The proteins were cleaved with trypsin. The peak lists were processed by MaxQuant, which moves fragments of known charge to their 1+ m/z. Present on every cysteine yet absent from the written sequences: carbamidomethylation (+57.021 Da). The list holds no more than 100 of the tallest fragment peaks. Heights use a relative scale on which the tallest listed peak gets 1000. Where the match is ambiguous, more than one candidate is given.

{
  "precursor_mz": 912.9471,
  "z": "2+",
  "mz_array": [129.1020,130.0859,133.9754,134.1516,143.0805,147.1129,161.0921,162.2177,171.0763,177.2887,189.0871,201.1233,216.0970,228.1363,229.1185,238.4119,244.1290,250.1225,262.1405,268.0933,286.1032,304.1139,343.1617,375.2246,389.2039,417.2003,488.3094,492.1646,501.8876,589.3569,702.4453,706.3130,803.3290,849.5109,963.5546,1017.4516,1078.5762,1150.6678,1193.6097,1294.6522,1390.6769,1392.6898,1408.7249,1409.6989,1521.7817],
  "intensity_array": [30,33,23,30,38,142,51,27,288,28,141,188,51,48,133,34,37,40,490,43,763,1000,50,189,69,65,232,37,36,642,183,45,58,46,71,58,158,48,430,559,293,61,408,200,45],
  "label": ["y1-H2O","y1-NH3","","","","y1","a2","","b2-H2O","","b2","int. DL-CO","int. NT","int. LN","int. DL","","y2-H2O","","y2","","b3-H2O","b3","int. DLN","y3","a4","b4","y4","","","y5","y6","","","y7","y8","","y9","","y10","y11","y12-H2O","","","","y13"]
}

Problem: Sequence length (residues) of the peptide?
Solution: Length: 16 residues.

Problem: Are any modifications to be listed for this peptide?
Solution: No, none to report.

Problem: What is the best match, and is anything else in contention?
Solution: STDLNTDDNFITLIDK (very high, 99%)

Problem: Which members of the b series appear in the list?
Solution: b2, b3 and b4.

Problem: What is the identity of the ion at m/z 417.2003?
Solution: The peak at m/z 417.2003 belongs to b4, i.e. the first 4 residues (STDL), charge 1+.

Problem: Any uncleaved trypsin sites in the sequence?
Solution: No missed cleavages.

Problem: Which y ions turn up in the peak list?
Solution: y1, y2, y3, y4, y5, y6, y7, y8, y9, y10, y11 and y13.